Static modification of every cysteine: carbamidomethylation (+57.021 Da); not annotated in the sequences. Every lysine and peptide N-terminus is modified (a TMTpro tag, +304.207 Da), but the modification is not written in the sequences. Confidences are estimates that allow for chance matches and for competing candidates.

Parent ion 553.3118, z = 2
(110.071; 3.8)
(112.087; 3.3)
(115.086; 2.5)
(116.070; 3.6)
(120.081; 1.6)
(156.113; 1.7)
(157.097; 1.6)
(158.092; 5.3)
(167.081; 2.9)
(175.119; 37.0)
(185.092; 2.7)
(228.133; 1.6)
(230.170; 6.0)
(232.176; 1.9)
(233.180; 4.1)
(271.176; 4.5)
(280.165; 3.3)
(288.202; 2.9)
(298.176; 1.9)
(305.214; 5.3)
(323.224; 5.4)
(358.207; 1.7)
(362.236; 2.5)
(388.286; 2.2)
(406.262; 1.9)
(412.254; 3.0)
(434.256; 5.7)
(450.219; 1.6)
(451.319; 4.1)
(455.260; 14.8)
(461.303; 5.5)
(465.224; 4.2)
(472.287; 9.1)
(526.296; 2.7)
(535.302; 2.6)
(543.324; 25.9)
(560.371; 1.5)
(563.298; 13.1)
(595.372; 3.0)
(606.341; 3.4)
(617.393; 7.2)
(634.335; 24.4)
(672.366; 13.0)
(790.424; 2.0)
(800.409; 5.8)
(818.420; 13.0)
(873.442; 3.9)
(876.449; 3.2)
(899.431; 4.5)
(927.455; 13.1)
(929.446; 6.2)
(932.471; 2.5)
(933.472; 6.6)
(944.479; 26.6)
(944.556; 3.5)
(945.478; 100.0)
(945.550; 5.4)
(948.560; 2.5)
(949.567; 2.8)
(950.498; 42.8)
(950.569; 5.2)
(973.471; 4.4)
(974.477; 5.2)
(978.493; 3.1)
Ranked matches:
1. EEAPSLR (confidence 98%)
Elemental formula: C41[13C]7H81N11[15N]2O16
Calculated monoisotopic mass: 1104.6100 Da
Mass error: -0.8 ppm
Backbone bonds with an ion: 5 of 6
Source protein: Fibrinogen beta chain (FGB, P02675)
Residues: 54-60
Ion assignments: {"175.119": "y1 +R", "288.202": "y2 +L", "472.287": "y4 +PS", "543.324": "y5 +A", "672.366": "y6 +E", "434.256": "b1 +E", "563.298": "b2 +E", "634.335": "b3 +A", "818.420": "b5 +PS", "158.092": "y1-NH3", "271.176": "y2-NH3", "358.207": "y3-NH3", "455.260": "y4-NH3", "228.133": "y4-NH3(2+)", "526.296": "y5-NH3", "800.409": "b5-H2O", "406.262": "a1", "535.302": "a2", "606.341": "a3", "790.424": "a5", "280.165": "PSL-H2O internal", "298.176": "PSL internal", "112.087": "R-NH3 immonium", "305.214": "intact tag"}

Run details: Organism: Homo sapiens. Enzymatic digestion was performed using trypsin. Peptides were fragmented with HCD and the spectra were recorded on Orbitrap Exploris 480.